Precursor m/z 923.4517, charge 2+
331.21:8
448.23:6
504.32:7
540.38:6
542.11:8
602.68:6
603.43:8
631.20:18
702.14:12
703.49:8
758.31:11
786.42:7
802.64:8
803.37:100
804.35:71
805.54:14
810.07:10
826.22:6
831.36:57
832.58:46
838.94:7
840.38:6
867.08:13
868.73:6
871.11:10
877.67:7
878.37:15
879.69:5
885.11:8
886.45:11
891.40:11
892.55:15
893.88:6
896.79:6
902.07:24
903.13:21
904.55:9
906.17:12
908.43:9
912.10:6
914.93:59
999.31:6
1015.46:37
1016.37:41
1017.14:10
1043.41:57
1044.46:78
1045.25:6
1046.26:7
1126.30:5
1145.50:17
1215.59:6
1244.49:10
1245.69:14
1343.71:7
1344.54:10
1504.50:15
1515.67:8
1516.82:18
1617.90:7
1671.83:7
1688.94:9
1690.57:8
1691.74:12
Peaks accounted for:
m/z 803.37: y9+
m/z 831.36: b5+
m/z 1043.41: b7+
m/z 1015.46: y11+
m/z 631.20: b3+
m/z 1244.49: b10+
m/z 603.43: a3+
m/z 1671.83: b15+
m/z 786.42: y9-NH3+
m/z 1215.59: y13+
m/z 1126.30: y12-H2O+
Top hit: (+229.16)-LC(+57.02)QAEPDGGSPTSAAR (fairly confident)
Formula: C72[13C]4H125N22[15N]O28S; Precursor error: -0.1 ppm; Matched intensity: 29%; Protein's organism: Paratrimastix pyriformis; Order not shown by the fragments: L1-Q3, A4-E5, P6-D7, G8-S10, P11-A15

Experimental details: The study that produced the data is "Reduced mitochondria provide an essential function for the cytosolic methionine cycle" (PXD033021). Species sampled: Paratrimastix pyriformis. Sample details: material: cells; tmt channels: differential centrifugation subcellular fractions (LOPIT). Proteolysis was carried out with trypsin. The peptide ions were fragmented by CID; the mass spectrometer was Orbitrap Fusion. Fragment tolerance: 0.5 m/z.